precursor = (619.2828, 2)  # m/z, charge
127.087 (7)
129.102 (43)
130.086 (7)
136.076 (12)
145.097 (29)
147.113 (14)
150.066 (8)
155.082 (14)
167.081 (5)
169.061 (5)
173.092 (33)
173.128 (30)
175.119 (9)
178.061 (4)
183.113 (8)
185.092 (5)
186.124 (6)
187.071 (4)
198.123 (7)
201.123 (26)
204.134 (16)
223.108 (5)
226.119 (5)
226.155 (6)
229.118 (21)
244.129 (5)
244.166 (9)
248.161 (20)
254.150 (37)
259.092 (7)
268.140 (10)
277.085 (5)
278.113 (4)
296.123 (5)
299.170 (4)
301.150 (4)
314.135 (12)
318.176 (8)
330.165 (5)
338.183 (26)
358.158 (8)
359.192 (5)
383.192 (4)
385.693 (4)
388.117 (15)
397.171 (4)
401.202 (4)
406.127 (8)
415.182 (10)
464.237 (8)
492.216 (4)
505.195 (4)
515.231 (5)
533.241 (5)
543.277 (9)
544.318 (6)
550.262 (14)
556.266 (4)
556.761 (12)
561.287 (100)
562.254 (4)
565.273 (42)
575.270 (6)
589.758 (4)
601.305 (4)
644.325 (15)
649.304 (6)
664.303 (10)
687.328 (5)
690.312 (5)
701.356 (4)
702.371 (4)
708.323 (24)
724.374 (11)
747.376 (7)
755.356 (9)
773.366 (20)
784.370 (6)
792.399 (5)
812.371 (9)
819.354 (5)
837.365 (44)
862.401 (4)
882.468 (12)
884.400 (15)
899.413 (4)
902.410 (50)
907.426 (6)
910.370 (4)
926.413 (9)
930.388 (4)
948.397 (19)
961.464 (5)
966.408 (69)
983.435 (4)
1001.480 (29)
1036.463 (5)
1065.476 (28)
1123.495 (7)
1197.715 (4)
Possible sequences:
1) ATVEEM[Oxidation]PSETK, probability 0.99
Elemental formula: C50H84N12O22S | Calculated monoisotopic mass: 1236.5544 Da | Mass error: -2.7 ppm | Species: Homo sapiens | Observed mass: 1236.551 Da | Residues whose order the peaks leave open: A1-T2, S8-E9
What each peak is: 561.29 -> y5, 966.41 -> y8, 902.41 -> y8-CH4SO, 837.37 -> y7, 129.10 -> y1-H2O, 254.15 -> b3-H2O, 173.09 -> b2, 1001.48 -> y9-CH4SO, 145.10 -> a2, 1065.48 -> y9, 708.32 -> y6, 248.16 -> y2, 773.37 -> y7-CH4SO, 948.40 -> y8-H2O, 644.33 -> y6-CH4SO, 388.12 -> int. EEM[Oxidation]-H2O, 147.11 -> y1, 155.08 -> b2-H2O, 314.14 -> int. PSE, 415.18 -> int. PSET, 926.41 -> b9-CH4SO, 543.28 -> y5-H2O, 244.17 -> a3, 464.24 -> y4, 406.13 -> int. EEM[Oxidation], 358.16 -> int. VEE, 130.09 -> y1-NH3, 296.12 -> int. PSE-H2O, 533.24 -> y9²⁺, 359.19 -> y3-H2O, 819.35 -> y7-H2O, 690.31 -> y6-H2O, 401.20 -> b4, 505.20 -> int. VEEM[Oxidation], 383.19 -> b4-H2O
Looks chimeric with: ISEDKNPDYR, 2+, precursor 618.80. Ions: 175.12 -> y1, 201.12 -> b2, 330.17 -> b3, 338.18 -> y2, 550.26 -> y4, 664.30 -> y5, 687.33 -> b6, 792.40 -> y6, 899.41 -> b8, 907.43 -> y7, 1036.46 -> y8, 1123.50 -> y9

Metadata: The specimen is from Homo sapiens. Conditions of this sample: clinical group: histologically normal; time: fetal; material: gut; extract: basic reversed-phase peptide fractionation; method: basic reversed-phase fractionation, LTQ Orbitrap Elite; fraction: 06. Fragmentation technique: HCD.